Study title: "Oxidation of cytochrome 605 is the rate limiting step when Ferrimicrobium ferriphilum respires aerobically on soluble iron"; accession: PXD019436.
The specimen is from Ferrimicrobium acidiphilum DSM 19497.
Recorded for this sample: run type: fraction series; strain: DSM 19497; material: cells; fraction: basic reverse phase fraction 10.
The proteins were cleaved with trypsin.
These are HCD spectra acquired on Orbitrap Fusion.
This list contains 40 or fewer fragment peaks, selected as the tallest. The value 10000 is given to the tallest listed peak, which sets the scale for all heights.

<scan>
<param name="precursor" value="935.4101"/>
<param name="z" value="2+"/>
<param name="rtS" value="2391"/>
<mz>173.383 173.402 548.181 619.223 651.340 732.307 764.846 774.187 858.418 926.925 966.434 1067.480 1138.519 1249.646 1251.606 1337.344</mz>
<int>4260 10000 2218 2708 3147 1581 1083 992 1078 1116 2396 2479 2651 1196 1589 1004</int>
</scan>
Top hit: C[Pyro-carbamidomethyl]FEAGALATGASC[Carbamidomethyl]TISDR
Assignment confidence: very low, 35%
Other candidates: anything else - medium, 65%
Observed mass: 1868.806 Da
Fragment annotation:
b5+	548.181
b6+	619.223
b7+	732.307
y9+	966.434
y10+	1067.480
y11+	1138.519
y12+	1251.606